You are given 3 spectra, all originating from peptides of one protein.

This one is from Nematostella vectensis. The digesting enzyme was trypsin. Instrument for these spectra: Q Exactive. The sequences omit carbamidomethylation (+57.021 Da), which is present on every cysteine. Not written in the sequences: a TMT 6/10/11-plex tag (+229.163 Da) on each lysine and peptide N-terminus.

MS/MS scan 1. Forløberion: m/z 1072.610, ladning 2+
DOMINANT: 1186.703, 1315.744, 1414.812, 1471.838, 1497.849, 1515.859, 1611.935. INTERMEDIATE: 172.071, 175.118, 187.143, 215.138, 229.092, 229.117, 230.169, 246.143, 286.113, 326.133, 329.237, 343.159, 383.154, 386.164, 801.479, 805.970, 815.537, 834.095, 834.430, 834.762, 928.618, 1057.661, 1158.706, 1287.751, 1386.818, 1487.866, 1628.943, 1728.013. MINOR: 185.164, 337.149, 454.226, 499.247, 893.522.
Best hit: VKELEEEVTLVGNNL
Reliability: 0.99
Also possible: n/a
Identified fragments: 172.071: internal GN; 187.143: internal TL-CO; 215.138: internal TL; 229.092: internal NN; 229.117: y2-NH3; 230.169: intact tag; 246.143: y2; 286.113: internal GNN; 329.237: b1; 343.159: y3-NH3; 499.247: y5-NH3; 805.970: b10-H2O++; 815.537: b3; 928.618: b4; 1057.661: b5; 1158.706: a6; 1186.703: b6; 1287.751: a7; 1315.744: b7; 1386.818: a8; 1414.812: b8; 1487.866: a9; 1497.849: b9-H2O; 1515.859: b9; 1628.943: b10; 1728.013: b11

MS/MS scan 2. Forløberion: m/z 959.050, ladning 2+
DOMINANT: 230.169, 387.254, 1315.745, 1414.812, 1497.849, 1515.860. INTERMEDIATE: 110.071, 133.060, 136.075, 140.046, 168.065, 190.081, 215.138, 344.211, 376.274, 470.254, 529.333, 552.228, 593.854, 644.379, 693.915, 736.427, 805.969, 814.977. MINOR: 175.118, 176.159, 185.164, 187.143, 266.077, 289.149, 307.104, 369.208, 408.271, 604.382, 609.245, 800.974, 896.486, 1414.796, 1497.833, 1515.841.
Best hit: VKELEEEVTLVGN
Reliability: 0.99
Also possible: n/a
Identified fragments: 133.060: y1; 187.143: internal TL-CO; 190.081: y2; 215.138: internal TL; 230.169: intact tag; 289.149: y3; 593.854: b6++; 805.969: b10-H2O++; 814.977: b10++; 1315.745: b7; 1414.812: b8; 1497.849: b9-H2O; 1515.860: b9

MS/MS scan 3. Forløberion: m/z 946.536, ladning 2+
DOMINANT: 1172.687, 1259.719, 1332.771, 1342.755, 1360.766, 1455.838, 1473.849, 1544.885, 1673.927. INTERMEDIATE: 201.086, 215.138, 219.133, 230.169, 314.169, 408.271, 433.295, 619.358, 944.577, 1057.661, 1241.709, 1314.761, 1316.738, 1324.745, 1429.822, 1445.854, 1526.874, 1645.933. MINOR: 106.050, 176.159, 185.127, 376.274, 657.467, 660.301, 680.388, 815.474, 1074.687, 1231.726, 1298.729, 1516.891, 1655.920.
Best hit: VKEELDSTLAELS
Reliability: 0.99
Also possible: n/a
Identified fragments: 106.050: y1; 185.127: internal LA; 201.086: internal AE; 215.138: internal TL; 219.133: y2; 230.169: intact tag; 314.169: internal LAE; 944.577: b4; 1057.661: b5; 1172.687: b6; 1231.726: a7; 1241.709: b7-H2O; 1259.719: b7; 1332.771: a8; 1342.755: b8-H2O; 1360.766: b8; 1445.854: a9; 1455.838: b9-H2O; 1473.849: b9; 1516.891: a10; 1526.874: b10-H2O; 1544.885: b10; 1645.933: a11; 1655.920: b11-H2O; 1673.927: b11

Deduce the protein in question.
Tropomyosin (NEMVEDRAFT_v1g237239, Q6S5G5).

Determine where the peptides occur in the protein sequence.
VKELEEEVTLVGN (148-160), VKELEEEVTLVGNNL (148-162), VKEELDSTLAELS (228-240).

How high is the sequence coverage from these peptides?
The peptides include 28 of the 242 residues of the protein (12%).